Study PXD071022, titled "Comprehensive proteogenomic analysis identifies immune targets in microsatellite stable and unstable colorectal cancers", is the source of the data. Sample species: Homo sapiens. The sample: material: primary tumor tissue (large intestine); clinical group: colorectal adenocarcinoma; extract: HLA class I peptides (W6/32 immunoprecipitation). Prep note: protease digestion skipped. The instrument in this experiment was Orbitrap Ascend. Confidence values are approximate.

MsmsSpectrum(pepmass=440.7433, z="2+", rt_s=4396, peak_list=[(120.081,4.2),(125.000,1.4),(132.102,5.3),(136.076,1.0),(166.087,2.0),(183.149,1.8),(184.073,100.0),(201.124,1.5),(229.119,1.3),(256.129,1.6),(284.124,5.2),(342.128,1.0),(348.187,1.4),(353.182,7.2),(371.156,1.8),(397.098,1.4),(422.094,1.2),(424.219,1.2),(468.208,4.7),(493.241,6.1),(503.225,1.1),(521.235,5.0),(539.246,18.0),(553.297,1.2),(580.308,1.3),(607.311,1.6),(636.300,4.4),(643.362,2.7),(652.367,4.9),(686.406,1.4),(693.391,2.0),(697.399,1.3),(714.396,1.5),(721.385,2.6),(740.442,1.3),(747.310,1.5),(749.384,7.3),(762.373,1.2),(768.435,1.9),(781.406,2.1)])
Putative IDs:
1) APSPADPLL, probability 0.99
Modifications: none
Chemical formula: C40H65N9O13
Precursor error: +2.1 ppm
Explained intensity: 30%
Bonds covered: 6 of 8
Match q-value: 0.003
From protein: Cdc42 effector protein 5 (CDC42EP5, Q6NZY7)
Order not shown by the fragments: A1-S3
Fragment ions:
539.246 → b(6)
749.384 → b(8)
353.182 → b(4)
132.102 → y(1)
284.124 → int PAD
521.235 → b(6)-18
468.208 → int PSPAD
636.300 → b(7)
721.385 → a(8)
371.156 → int SPAD
256.129 → b(3)
424.219 → b(5)